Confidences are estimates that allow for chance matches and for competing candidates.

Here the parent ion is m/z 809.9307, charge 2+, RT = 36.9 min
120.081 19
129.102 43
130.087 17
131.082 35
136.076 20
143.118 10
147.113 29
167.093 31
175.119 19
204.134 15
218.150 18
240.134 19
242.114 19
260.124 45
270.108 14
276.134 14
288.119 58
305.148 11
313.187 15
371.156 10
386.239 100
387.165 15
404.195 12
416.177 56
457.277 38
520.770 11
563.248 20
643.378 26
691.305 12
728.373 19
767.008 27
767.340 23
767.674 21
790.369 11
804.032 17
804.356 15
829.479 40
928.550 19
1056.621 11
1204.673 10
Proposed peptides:
- [Carbamidomethyl]-TEQFQVSVSVAPAAK (60%)
- TE[Carbamidomethyl]QFQVSVSVAPAAK (15%)
Measured neutral mass: 1617.847 Da
Explained peaks for the first candidate:
120.081 19 imm(F)
129.102 43 y1-H2O
130.087 17 y1-NH3
131.082 35 a1
136.076 20 n/a
143.118 10 n/a
147.113 29 y1
167.093 31 n/a
175.119 19 n/a
204.134 15 n/a
218.150 18 y2
240.134 19 int APA
242.114 19 n/a
260.124 45 a2
270.108 14 b2-H2O
276.134 14 int QF
288.119 58 b2
305.148 11 n/a
313.187 15 y7-H2O++
371.156 10 n/a
386.239 100 y4
387.165 15 n/a
404.195 12 int QFQ
416.177 56 b3
457.277 38 y5
520.770 11 n/a
563.248 20 b4
643.378 26 y7
691.305 12 b5
728.373 19 n/a
767.008 27 n/a
767.340 23 n/a
767.674 21 n/a
790.369 11 b6
804.032 17 n/a
804.356 15 n/a
829.479 40 y9
928.550 19 y10
1056.621 11 n/a
1204.673 10 n/a

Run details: Species of origin: Megalocytivirus sp. Lysis in urea/SDS buffer, reduction with DTT, alkylation with iodoacetamide, acetone precipitation, trypsin digestion, C18 desalting; nanoLC C18 with Q Exactive HF, data-dependent acquisition, m/z 350-1500. The sample: strain: FD201807; material: supernatant of virus-infected cells; genome: OQ475017. Digested with trypsin. Which instrument and fragmentation? Q Exactive HF and HCD.